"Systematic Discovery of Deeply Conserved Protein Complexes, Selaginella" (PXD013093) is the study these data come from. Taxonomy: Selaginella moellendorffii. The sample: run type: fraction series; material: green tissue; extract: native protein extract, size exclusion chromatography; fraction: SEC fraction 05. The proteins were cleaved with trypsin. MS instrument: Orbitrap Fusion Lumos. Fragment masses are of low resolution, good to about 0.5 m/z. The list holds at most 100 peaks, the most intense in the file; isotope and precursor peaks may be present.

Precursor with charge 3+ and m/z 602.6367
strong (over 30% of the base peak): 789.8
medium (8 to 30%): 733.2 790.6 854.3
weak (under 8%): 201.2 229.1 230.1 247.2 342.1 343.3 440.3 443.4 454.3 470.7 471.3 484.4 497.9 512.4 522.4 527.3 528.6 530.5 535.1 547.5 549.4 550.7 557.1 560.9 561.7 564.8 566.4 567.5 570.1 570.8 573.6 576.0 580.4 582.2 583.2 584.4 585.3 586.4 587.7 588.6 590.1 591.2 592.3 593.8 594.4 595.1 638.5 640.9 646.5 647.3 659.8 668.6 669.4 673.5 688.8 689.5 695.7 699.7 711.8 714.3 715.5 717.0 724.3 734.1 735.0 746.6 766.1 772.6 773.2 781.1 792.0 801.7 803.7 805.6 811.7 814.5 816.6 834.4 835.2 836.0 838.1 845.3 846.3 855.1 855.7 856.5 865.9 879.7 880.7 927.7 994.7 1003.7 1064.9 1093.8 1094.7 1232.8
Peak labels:
* 585.3 = y5
* 668.6 = y11^2
* 733.2 = y12^2 +E
* 789.8 = y13^2 +L
* 854.3 = y14^2 +E
* 229.1 = b2 +VE
* 201.2 = a2
* 586.4 = y5+i
First choice: VELEEIVDFFTHAEK, strong, 90%
Modified residues: none | Precursor error: -0.0 ppm | Backbone bonds with an ion: 5 of 14 | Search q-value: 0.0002 | Measured neutral mass: 1804.888 Da | Stretches of unproven order: E5-F10, T11-K15